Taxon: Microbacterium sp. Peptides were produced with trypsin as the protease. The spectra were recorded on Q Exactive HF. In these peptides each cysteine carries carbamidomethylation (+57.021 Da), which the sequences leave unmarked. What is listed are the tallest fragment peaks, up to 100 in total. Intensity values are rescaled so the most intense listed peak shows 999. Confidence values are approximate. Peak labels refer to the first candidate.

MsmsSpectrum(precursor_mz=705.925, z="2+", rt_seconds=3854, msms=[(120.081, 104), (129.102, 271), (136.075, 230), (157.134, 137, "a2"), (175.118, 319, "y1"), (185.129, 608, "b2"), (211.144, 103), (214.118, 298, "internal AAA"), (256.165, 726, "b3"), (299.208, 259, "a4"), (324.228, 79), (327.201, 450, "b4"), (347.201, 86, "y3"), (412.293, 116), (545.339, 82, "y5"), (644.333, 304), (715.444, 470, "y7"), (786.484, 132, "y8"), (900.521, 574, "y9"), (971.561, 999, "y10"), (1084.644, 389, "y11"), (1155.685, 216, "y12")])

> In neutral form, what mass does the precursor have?
1409.835 Da, i.e. (m/z − 1.00728) × 2.

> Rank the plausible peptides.
LAAALANAGIVVTAR - 95% / LAAALANAGLVVTAR - 5%
Mass alone cannot separate the I and L versions.

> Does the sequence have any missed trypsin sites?
Zero missed sites.

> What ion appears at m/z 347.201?
Ion: y3. m/z: 347.201. Corresponds to the last 3 residues (TAR), charge 1+.

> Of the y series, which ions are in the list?
y1, y3, y5, y7, y8, y9, y10, y11 and y12.